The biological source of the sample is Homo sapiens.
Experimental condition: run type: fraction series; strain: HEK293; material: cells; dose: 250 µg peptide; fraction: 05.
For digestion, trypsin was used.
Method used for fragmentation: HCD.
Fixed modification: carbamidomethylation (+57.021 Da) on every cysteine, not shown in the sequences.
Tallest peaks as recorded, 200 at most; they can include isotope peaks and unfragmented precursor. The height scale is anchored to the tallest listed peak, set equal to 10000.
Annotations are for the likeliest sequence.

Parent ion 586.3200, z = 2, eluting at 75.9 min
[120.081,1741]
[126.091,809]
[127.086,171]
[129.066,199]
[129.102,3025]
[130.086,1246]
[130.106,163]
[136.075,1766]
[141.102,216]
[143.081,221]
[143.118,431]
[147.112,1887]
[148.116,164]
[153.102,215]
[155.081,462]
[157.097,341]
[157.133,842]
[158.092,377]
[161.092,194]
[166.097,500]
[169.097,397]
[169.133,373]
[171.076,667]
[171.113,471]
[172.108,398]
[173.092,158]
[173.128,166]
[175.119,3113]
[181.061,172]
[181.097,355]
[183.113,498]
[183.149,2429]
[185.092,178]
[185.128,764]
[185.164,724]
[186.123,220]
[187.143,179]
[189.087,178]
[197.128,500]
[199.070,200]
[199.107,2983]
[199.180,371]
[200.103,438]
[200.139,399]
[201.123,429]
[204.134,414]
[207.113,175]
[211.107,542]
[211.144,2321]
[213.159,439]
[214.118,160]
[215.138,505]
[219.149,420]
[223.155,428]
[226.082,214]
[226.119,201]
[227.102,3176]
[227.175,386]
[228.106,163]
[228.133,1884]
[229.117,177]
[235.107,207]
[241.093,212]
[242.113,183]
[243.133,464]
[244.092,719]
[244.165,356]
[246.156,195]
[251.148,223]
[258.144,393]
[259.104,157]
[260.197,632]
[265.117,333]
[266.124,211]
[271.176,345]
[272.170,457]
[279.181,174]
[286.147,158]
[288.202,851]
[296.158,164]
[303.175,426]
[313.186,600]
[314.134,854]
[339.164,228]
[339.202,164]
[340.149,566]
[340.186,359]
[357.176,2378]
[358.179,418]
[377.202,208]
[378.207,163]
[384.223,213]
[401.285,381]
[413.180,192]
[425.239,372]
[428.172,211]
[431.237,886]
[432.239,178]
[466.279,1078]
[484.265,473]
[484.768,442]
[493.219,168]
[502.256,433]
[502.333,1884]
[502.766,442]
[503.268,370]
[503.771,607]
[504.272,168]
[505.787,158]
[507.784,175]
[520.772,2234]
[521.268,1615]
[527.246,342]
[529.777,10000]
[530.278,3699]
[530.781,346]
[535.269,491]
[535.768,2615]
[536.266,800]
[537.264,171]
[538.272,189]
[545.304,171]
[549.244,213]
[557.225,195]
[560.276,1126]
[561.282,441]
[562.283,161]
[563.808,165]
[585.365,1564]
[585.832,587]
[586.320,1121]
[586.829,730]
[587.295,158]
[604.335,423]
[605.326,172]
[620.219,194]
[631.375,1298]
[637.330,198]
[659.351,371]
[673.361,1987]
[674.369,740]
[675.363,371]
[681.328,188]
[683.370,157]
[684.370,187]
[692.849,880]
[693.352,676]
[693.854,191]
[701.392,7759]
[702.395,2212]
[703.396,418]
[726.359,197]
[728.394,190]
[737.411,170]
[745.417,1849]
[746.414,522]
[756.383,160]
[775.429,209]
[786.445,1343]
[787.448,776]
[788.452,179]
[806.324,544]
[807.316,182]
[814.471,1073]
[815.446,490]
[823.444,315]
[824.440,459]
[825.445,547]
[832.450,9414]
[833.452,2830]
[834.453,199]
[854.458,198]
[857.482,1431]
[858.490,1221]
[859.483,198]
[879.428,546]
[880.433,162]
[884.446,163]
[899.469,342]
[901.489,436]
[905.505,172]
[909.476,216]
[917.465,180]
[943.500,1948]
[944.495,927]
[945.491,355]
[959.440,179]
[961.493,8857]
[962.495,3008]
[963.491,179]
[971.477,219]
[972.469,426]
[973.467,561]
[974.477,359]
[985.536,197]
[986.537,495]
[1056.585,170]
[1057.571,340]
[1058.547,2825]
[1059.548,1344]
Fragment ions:
  529.777 y9 2+
  832.450 y7
  961.493 y8
  530.278 y9 2+ 13C
  227.102 internal PE
  175.119 y1
  962.495 y8 13C
  199.107 internal PE-CO
  833.452 y7 13C
  1058.547 y9
  183.149 a2
  211.144 b2
  520.772 y9-H2O 2+
  502.333 y4
  745.417 y6
  1059.548 y9 13C
  631.375 y5
  586.320 prec 2+
  314.134 internal PES
  288.202 y2
  244.092 internal NQ[Deamidated]
  746.414 y6 13C
  215.138 internal TL
  197.128 internal TL-H2O
  227.175 internal LL
  401.285 y3
  158.092 y1-NH3
  199.180 internal LL-CO
  340.186 b3
  530.781 y9 2+ 13C2
  271.176 y2-NH3
  834.453 y7 13C2
  728.394 y6-NH3
  963.491 y8 13C2
  187.143 internal TL-CO
  228.106 internal PE 13C
Suggested sequence: LPESNQ[Deamidated]TLLR - firm
Mass error: +0.8 ppm; Backbone bonds with an ion: 9 of 9; Protein: Tubulin-specific chaperone D (TBCD, Q9BTW9); Species: Homo sapiens; Precursor neutral mass: 1170.625 Da; Residues whose order the peaks leave open: none